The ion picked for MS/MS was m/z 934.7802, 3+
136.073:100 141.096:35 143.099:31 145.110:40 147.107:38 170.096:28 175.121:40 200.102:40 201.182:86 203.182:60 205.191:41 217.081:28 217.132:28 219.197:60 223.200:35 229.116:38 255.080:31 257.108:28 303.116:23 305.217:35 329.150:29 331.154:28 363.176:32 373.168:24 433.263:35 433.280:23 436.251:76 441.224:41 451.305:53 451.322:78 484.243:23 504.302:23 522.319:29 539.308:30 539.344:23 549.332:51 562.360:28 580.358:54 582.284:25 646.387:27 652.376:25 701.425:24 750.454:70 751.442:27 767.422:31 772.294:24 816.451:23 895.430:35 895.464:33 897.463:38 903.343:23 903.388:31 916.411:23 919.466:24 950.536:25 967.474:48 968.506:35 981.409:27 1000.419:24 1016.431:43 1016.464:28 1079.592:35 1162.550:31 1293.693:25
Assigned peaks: y1 +K[+304.2054] at 451.322; y2 +E at 580.358; y4 +GL at 750.454; y6 +AE at 950.536; y9 +IDD at 1293.693; b3 +NMG at 303.116; b10 at 1016.431; y2-18 at 562.360; y8-17^2 at 582.284; b8-17 at 772.294; internal TGDV at 373.168; immonium Y at 136.073
Peptide candidates:
1. NMGNTGDVNLYAQMIDDAEGLEK[+304.2054] (0.85)
Formula: C110[13C]7H188N31[15N]O43S2 | Monoisotopic mass: 2801.3155 Da | Bonds covered: 7 of 22 | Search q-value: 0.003 | Observed mass: 2801.319 Da | Stretches of unproven order: N1-G3, N4-L10, Y11-M14, I15-D17, A18-E19, G20-L21

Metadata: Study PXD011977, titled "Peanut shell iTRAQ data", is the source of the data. Species of origin: Arachis hypogaea. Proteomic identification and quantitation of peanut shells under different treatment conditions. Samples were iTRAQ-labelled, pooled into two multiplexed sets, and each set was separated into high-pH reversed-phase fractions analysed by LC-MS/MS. The sample: run type: fraction series; material: shell; extract: high-pH reversed-phase peptide fraction; itraq channels: mixed treatment conditions. Protein digestion was performed with trypsin. Measured on TripleTOF 5600.